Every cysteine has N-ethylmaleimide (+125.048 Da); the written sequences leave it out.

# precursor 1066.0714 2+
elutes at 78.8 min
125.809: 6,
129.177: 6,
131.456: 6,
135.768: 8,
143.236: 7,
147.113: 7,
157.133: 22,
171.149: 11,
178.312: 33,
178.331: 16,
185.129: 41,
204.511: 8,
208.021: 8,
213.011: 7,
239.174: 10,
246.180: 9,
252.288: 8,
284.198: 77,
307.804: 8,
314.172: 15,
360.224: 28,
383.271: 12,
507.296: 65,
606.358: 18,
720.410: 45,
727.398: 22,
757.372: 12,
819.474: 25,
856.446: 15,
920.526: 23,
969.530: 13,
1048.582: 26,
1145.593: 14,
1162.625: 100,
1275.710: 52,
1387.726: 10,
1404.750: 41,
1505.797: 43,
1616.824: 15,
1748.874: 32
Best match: AIVVDQTEINQTVNVFNVK (confident)
Formula: C94H155N25O31; Precursor mass error: -1.8 ppm; Explained intensity: 83%; Bond coverage: 16 of 18; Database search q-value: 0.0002; Measured neutral mass: 2130.128 Da; Residues the ladder does not order: A1-I2, D5-Q6
Ion assignments:
y1 147.113
a2 157.133
b2 185.129
y2 246.180
b3 284.198
int VVD 314.172
y3 360.224
b4 383.271
y4 507.296
y5 606.358
y6 720.410
b7 727.398
y7 819.474
b8 856.446
y8 920.526
b9 969.530
y9 1048.582
y10-17 1145.593
y10 1162.625
y11 1275.710
y12-17 1387.726
y12 1404.750
y13 1505.797
y14-17 1616.824
y15 1748.874

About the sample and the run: The study covers Yarrowia lipolytica and Rhodotorula toruloides. Sample conditions: strain: IFO0880; material: cells; method: label-free data-dependent acquisition, Orbitrap Fusion Lumos. For digestion, trypsin was used. These are HCD spectra.